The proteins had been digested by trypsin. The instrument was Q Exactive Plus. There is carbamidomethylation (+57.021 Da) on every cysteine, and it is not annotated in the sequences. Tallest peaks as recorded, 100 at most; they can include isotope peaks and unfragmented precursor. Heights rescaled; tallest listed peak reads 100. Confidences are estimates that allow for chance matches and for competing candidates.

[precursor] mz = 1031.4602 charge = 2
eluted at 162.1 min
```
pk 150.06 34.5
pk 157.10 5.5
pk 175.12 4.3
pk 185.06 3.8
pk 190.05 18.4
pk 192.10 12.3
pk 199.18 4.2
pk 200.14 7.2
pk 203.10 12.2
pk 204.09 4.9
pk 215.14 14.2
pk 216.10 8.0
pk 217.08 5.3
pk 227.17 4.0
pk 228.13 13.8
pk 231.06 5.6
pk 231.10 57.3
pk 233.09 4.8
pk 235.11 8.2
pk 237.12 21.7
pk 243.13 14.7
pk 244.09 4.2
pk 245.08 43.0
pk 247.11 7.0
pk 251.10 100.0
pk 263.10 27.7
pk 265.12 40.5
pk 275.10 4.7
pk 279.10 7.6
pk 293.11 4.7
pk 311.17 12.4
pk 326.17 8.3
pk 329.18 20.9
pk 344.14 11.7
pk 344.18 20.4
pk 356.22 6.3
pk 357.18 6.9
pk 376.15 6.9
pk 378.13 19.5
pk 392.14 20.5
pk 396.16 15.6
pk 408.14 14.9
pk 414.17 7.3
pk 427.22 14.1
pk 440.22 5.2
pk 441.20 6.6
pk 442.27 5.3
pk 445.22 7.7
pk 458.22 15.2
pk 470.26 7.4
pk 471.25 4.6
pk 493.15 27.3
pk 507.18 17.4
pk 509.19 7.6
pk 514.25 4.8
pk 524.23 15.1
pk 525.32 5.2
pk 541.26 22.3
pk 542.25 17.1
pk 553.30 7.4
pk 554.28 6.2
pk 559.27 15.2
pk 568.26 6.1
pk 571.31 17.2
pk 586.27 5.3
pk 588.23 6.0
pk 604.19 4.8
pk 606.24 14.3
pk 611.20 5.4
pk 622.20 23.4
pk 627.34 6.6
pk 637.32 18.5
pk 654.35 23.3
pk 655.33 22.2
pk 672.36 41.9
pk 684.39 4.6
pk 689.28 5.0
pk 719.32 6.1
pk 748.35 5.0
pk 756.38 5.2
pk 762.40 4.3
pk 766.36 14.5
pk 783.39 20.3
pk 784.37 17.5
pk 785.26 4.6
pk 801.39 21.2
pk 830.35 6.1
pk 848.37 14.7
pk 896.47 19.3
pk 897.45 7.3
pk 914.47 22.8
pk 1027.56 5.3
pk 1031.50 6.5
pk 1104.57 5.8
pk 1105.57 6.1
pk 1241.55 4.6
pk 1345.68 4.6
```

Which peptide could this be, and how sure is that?
TELTNIELLDDFDEYTM, 99%

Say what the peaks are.
150.06 y1
199.18 internal-LL-CO
200.14 internal-NI-CO
203.10 a2
215.14 internal-LT
216.10 internal-TN
217.08 internal-DE-CO
227.17 internal-LL
228.13 internal-NI
231.06 internal-DD
231.10 b2
233.09 y2-H2O
235.11 internal-DF-CO
237.12 internal-YT-CO
243.13 internal-EL
245.08 internal-DE
247.11 internal-YT-H2O
251.10 y2
263.10 internal-DF
265.12 internal-YT
275.10 internal-EY-H2O
293.11 internal-EY
311.17 internal-LTN-H2O
326.17 b3-H2O
329.18 internal-LTN
344.14 internal-LDD
344.18 b3
378.13 internal-DDF
392.14 internal-FDE
396.16 y3-H2O
408.14 internal-DEY
414.17 y3
427.22 b4-H2O
442.27 internal-LTNI
445.22 b4
458.22 internal-ELTN
470.26 internal-NIEL
493.15 internal-DDFD
509.19 internal-DEYT
541.26 b5-H2O
542.25 b5-NH3
559.27 b5
654.35 b6-H2O
655.33 b6-NH3
672.36 b6
783.39 b7-H2O
784.37 b7-NH3
801.39 b7
896.47 b8-H2O
897.45 b8-NH3
914.47 b8
1027.56 b9